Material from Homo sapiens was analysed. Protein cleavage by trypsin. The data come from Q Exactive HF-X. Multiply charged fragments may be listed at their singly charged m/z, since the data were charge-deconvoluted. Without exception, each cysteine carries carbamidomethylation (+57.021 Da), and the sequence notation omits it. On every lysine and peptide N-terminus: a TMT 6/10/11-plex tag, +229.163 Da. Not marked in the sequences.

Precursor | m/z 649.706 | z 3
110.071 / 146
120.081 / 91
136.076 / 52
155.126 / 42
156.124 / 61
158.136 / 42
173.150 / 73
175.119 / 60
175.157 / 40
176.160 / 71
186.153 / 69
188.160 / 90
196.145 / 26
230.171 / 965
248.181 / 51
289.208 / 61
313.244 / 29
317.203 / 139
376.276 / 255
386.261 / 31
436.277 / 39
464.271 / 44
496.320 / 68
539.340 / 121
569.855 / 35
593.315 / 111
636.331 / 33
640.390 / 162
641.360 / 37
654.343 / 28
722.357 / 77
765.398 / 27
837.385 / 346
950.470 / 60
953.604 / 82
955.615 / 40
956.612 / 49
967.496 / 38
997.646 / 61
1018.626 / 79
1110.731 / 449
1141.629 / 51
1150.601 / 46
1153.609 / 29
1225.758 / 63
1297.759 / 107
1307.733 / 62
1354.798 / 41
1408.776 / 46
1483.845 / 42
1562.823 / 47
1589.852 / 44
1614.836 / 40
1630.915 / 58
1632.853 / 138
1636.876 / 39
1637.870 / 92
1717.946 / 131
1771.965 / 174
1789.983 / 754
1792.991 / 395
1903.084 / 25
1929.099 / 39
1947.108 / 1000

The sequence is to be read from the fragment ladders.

A precursor at m/z 649.706 with charge 3+ means a neutral mass of 1946.096 Da.

Reading the y ions from the C-terminus, with water plus a proton (19.018) as the start:
y1 376.276: +357.258 = K(+229.16)
y2 539.340: +163.064 = Y
y3 640.390: +101.050 = T
y4 997.646: +357.256 = K(+229.16)
y5 1110.731: +113.085 = L/I
y6 1225.758: +115.027 = D
y7 1354.798: +129.040 = E
y8 1483.845: +129.047 = E
y9 1630.915: +147.070 = F
Delta (MH+ - last y): 316.19 = S with the terminal +229.16

b series, reading in from the N-terminus, initial value a proton (1.007):
b1 317.203: +316.196 = S with the terminal +229.16
b2 464.271: +147.068 = F
b3 593.315: +129.044 = E
b4 722.357: +129.042 = E
b5 837.385: +115.028 = D
b6 950.470: +113.085 = L/I
b7 1307.733: +357.263 = K(+229.16)
b8 1408.776: +101.043 = T
MH+ less water exceeds the last b ion by 520.32, corresponding to a gap that may be K(+229.16) + Y (this step gives no order)

Answer: the peptide is SFEEDLKTYK, with calculated mass 1946.097 Da. Caveat: nothing in these steps tells L from I.

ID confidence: 99%
Identified fragments:
ion	m/z
imm. F	120.08
imm. Y	136.08
intact tag	230.17
a(1)	289.21
b(1)	317.20
y(1)	376.28
a(2)	436.28
b(2)	464.27
y(2)	539.34
b(3)	593.32
y(3)	640.39
b(4)	722.36
b(5)	837.39
b(6)	950.47
y(4)	997.65
y(5)	1110.73
y(6)	1225.76
b(7)	1307.73
y(7)	1354.80
b(8)	1408.78
y(8)	1483.85
y(9)	1630.92
precursor	1947.11